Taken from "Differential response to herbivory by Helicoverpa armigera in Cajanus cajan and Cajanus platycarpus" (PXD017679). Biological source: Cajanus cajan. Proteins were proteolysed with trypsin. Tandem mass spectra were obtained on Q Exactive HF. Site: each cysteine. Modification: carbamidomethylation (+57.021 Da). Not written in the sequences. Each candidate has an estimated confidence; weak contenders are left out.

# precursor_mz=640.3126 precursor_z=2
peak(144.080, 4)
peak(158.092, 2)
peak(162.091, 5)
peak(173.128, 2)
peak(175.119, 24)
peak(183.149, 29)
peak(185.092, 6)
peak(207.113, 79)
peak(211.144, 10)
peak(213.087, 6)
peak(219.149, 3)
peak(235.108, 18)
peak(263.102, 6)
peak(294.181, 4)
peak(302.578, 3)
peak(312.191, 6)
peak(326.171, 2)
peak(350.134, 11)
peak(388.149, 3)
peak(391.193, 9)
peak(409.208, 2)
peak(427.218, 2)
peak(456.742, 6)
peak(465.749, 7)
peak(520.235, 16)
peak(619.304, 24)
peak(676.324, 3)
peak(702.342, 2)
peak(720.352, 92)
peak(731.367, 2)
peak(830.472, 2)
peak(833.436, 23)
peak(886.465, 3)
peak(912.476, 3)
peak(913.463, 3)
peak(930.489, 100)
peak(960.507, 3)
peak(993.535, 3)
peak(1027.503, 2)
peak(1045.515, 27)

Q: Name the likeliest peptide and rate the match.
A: SFDPITVETDR
Probability correct: 99%

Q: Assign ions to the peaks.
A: y8 = 930.489, y6 = 720.352, a2 = 207.113, int. PI-CO = 183.149, y9 = 1045.515, y1 = 175.119, y5 = 619.304, y7 = 833.436, b2 = 235.108, y4 = 520.235, b3 = 350.134, int. PI = 211.144, y3 = 391.193, y8²⁺ = 465.749, int. FD = 263.102, int. DP-CO = 185.092, int. PIT = 312.191, y8-H2O²⁺ = 456.742, int. DP = 213.087, int. PIT-H2O = 294.181, y8-H2O = 912.476, y8-NH3 = 913.463, int. DPI = 326.171, y1-NH3 = 158.092, int. DPIT = 427.218, y6-H2O = 702.342, y9-H2O = 1027.503